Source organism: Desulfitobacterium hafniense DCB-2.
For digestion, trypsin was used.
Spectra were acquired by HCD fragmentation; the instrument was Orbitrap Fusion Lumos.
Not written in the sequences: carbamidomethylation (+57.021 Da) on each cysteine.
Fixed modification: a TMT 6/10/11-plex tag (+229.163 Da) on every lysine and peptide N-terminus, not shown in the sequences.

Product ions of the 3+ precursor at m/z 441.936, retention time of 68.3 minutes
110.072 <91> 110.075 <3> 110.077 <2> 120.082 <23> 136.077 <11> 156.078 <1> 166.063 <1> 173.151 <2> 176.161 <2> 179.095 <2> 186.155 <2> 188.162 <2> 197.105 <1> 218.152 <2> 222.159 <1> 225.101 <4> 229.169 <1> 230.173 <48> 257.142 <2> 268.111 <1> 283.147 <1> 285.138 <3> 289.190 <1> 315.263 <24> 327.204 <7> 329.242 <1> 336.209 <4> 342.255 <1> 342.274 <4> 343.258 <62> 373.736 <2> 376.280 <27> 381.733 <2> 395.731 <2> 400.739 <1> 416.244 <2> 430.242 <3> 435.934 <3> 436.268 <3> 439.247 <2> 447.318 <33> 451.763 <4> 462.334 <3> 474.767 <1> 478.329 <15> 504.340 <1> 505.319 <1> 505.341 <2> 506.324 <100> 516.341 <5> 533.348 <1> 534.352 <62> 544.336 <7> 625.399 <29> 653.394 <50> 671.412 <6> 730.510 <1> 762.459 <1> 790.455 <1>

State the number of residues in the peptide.
The peptide has 7 residues.

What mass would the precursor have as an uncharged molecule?
1322.786 Da. Working: subtract the proton mass 1.00728 from the m/z, then multiply by 3.

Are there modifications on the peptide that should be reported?
Modifications to report: none.

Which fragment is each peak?
376.280 [y_1] | 447.318 [y_2] | 534.352 [y_3] | 671.412 [y_4] | 336.209 [y_4 2+] | 343.258 [b_1] | 506.324 [b_2] | 653.394 [b_3] | 790.455 [b_4] | 395.731 [b_4 2+] | 439.247 [b_5 2+] | 474.767 [b_6 2+] | 516.341 [y_3-H2O] | 327.204 [y_4-H2O 2+] | 400.739 [y_5-H2O 2+] | 430.242 [b_5-H2O 2+] | 315.263 [a_1] | 478.329 [a_2] | 625.399 [a_3] | 762.459 [a_4] | 435.934 [parent-H2O 3+] | 197.105 [internal HS-CO] | 225.101 [internal HS] | 257.142 [internal FH-CO] | 285.138 [internal FH] | 110.072 [imm H] | 120.082 [imm F] | 136.077 [imm Y] | 230.173 [whole tag] | 436.268 [parent-H2O 3+ iso1]

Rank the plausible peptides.
IYFHSAK, very high, 99%